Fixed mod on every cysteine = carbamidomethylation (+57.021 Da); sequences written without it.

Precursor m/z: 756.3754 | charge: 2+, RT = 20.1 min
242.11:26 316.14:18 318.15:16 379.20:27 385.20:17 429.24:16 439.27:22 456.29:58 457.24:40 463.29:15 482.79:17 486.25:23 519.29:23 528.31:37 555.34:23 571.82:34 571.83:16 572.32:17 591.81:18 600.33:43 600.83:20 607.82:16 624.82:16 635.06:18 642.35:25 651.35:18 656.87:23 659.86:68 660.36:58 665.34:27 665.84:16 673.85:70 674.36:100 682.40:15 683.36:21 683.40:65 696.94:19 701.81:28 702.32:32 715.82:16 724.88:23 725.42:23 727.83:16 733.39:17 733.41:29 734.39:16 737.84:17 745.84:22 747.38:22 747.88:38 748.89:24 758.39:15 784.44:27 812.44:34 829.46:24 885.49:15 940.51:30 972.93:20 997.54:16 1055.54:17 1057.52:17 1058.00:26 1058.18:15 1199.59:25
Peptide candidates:
1. VAERVQEKDSGFF | confident
Chemical formula: C67H102N18O22
Error: -3.5 ppm
Cleavages seen: 9 of 12
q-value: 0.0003
Peptide ends: one end was not made by the enzyme
Peaks accounted for: 439.27 b4-NH3 | 456.29 b4 | 457.24 y4 | 528.31 b9++ | 555.34 b5 | 571.82 b10++ | 572.32 y5 | 600.33 b11++ | 665.34 b6-H2O | 673.85 b12++ | 683.40 b6 | 747.38 prec-H2O++ | 784.44 a7 | 812.44 b7 | 829.46 y7 | 940.51 b8 | 1055.54 b9 | 1199.59 b11

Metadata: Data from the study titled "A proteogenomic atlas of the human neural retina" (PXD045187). Origin (species): Homo sapiens. Proteins were digested with chymotrypsin. The instrument in this experiment was timsTOF Pro 2. Fragment tolerance: 0.5 m/z.